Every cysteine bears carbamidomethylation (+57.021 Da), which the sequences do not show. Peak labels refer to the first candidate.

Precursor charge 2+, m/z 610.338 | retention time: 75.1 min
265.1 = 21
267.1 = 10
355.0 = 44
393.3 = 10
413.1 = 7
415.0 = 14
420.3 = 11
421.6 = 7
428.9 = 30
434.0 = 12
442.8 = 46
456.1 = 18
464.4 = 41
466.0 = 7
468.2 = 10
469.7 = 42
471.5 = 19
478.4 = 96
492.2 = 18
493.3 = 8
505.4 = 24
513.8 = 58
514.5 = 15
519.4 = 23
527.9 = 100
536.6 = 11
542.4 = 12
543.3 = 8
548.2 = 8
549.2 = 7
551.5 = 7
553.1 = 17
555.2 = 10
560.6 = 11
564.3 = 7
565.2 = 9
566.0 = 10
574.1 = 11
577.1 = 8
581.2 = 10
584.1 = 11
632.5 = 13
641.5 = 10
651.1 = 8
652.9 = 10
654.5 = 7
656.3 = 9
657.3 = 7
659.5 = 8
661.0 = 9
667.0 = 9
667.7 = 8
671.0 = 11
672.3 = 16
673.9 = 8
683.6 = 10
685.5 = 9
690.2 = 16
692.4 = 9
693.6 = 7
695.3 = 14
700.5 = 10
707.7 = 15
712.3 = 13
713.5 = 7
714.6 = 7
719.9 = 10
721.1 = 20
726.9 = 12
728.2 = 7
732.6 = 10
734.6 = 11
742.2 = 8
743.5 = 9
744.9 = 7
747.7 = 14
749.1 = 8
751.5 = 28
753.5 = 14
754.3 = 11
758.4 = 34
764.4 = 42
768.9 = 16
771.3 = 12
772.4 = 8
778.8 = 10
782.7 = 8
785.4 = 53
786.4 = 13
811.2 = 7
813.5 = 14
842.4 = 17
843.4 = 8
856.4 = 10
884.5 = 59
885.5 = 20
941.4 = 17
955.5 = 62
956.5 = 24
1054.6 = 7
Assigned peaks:
y2 +VF	265.1
y5 +IVA	548.2
y7 +DA	734.6
b6	672.3
b7 +I	785.4
b8 +V	884.5
b8++	442.8
b9 +A	955.5
b9++	478.4
b10 +V	1054.6
b10++	527.9
b4-H2O	468.2
b6-H2O	654.5
b7 13C	786.4
b8 13C	885.5
b9 13C	956.5
Likeliest peptide: DKKNDAIVAVF
ID confidence: 99%
Formula: C55H90N14O17
Bonds covered: 6 of 10
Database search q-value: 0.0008
Measured neutral mass: 1218.661 Da

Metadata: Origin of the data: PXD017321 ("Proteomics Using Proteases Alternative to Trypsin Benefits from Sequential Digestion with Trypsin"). The biological source of the sample is Schizosaccharomyces pombe OY26. MS instrument: LTQ Orbitrap Elite | fragmentation: CID. Expect fragment mass errors of up to 0.5 m/z.